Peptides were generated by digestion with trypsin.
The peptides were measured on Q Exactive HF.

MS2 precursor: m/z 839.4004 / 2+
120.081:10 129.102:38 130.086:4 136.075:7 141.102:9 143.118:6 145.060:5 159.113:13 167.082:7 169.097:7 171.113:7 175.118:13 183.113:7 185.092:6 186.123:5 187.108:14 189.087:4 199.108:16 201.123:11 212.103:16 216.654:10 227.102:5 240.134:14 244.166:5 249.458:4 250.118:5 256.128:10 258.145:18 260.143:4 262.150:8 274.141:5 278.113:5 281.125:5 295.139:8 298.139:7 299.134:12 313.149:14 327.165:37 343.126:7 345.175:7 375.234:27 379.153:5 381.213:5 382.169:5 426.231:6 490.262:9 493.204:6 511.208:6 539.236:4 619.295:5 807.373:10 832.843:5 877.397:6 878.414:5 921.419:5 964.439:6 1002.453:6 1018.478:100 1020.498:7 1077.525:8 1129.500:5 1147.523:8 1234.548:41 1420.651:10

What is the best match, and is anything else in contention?
1) SGISVSEPNSTEDISR: 99%

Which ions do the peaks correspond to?
| m/z | ion |
|---|---|
| 143.118 | int. GI-CO |
| 145.060 | b2 |
| 159.113 | int. SV-CO |
| 169.097 | int. SV-H2O |
| 171.113 | int. GI |
| 175.118 | y1 |
| 183.113 | int. IS-H2O |
| 187.108 | int. SV |
| 189.087 | int. ST |
| 199.108 | int. EP-CO |
| 201.123 | int. IS |
| 212.103 | int. PN |
| 227.102 | int. EP |
| 240.134 | b3-H2O |
| 256.128 | int. SVS-H2O |
| 258.145 | b3 |
| 262.150 | y2 |
| 274.141 | int. SVS |
| 281.125 | int. PNS-H2O |
| 299.134 | int. PNS |
| 327.165 | b4-H2O |
| 345.175 | b4 |
| 375.234 | y3 |
| 426.231 | b5-H2O |
| 490.262 | y4 |
| 619.295 | y5 |
| 807.373 | y7 |
| 921.419 | y8 |
| 1018.478 | y9 |
| 1129.500 | y10-H2O |
| 1147.523 | y10 |
| 1234.548 | y11 |
| 1420.651 | y13 |

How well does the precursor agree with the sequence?
The computed m/z is 839.3999; the error is therefore +0.6 ppm.

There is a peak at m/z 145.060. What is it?
mz=145.060; ion=b2; description=the first 2 residues (SG), charge 1+

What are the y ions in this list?
y1, y2, y3, y4, y5, y7, y8, y9, y10, y11 and y13.